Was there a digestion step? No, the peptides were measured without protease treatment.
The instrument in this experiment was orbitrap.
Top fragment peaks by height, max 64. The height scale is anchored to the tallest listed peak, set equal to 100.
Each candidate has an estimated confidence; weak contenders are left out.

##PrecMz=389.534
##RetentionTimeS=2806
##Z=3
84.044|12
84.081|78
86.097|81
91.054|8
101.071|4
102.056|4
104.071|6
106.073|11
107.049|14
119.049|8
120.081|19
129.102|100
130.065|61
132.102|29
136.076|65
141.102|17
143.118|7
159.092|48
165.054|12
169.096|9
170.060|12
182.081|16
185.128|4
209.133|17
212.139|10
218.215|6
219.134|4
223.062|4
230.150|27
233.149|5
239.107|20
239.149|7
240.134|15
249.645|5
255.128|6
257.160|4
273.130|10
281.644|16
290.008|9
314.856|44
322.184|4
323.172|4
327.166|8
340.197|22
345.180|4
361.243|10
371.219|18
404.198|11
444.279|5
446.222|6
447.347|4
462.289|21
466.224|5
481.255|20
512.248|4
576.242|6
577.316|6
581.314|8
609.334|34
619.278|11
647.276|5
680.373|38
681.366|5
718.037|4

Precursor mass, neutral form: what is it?
It comes to 1165.580 Da, via (m/z − 1.00728) × 3.

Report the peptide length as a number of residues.
It contains 9 residues.

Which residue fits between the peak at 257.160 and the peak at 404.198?
Between the peaks lies a gap of 147.038, matching methionine (M) with oxidation, for which the residue mass is 147.035.

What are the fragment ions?
132.102 (y1), 233.149 (y2), 361.243 (y3), 462.289 (y4), 577.316 (y5), 257.160 (b2), 404.198 (b3), 444.279 (y4-H2O), 239.149 (b2-H2O), 240.134 (b2-NH3), 120.081 (b2-H2O²⁺), 340.197 (b3-CH4SO), 446.222 (int. DTKT), 84.044 (Imm-Q-NH3), 84.081 (Imm-K-NH3), 86.097 (Imm-L/I), 101.071 (Imm-Q), 159.092 (Imm-W)

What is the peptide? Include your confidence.
1. KQM[Oxidation]WDTKTL, probability 99%

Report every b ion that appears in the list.
b2 and b3.

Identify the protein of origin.
WD repeat and FYVE domain-containing protein 1 (WDFY1, Q8IWB7), residues 299 to 307.

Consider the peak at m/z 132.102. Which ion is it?
m/z: 132.102 | Ion: y1 | Description: the last residue (L), charge 1+

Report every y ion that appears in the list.
y1, y2, y3, y4 and y5.